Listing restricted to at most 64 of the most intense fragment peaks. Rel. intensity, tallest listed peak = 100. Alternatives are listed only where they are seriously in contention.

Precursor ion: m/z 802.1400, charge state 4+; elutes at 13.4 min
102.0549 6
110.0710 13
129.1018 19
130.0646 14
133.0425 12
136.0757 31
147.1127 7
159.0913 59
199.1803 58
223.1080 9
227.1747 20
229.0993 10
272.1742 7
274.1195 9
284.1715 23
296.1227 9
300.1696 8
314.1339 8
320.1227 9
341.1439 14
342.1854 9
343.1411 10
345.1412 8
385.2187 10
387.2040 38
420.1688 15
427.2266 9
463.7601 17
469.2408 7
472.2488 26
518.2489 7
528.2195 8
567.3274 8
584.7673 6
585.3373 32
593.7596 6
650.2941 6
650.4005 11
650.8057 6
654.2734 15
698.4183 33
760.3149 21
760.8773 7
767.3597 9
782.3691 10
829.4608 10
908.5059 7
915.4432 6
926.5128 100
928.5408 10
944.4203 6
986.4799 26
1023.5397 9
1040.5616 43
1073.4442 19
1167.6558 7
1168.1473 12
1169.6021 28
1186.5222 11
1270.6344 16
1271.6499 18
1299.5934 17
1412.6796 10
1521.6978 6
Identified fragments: 147.1127 y1 +K, 284.1715 y2 +H, 385.2187 y3 +T, 472.2488 y4 +S, 585.3373 y5 +L, 698.4183 y6 +I, 829.4608 y7 +M, 926.5128 y8 +P, 463.7601 y8++, 1040.5616 y9 +N, 1169.6021 y10 +E, 1270.6344 y11 +T, 760.8773 y13++ +SY, 227.1747 b2 +LL, 387.2040 b3 +C[+57.0215], 518.2489 b4 +M, 915.4432 b8, 986.4799 b9 +A, 1299.5934 b12 +PSE, 1412.6796 b13 +I, 129.1018 y1-H2O, 567.3274 y5-H2O, 908.5059 y8-H2O, 1023.5397 y9-NH3, 1521.6978 b27-NH3++, 199.1803 a2, 229.0993 internal-PM, 272.1742 internal-IW-CO, 274.1195 internal-LC[+57.0215], 296.1227 internal-PSE-H2O, 300.1696 internal-IW, 314.1339 internal-PSE, 341.1439 internal-ENP, 342.1854 internal-PMI, 343.1411 internal-NPM, 345.1412 internal-TEN, 102.0549 Imm-E, 110.0710 Imm-H, 133.0425 Imm-C(cam), 136.0757 Imm-Y, 159.0913 Imm-W
Best candidate: LLC[+57.0215]MKPGDAPSEIWSSYTENPMILSTHK
Estimated confidence: 99%
Modifications: carbamidomethylation on C3; Chemical formula: C141H221N35O44S3; Theoretical neutral mass: 3204.5294 Da; Mass error: +0.5 ppm; Bonds covered: 19 of 27; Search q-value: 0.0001; Order not fixed by the main ion series: K5-D8, P10-E12, W14-S15, S16-Y17

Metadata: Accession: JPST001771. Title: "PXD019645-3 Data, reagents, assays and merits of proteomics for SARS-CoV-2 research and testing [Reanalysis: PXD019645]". The sample: material: cells. The sample was digested using trypsin. The data come from Orbitrap Fusion Lumos.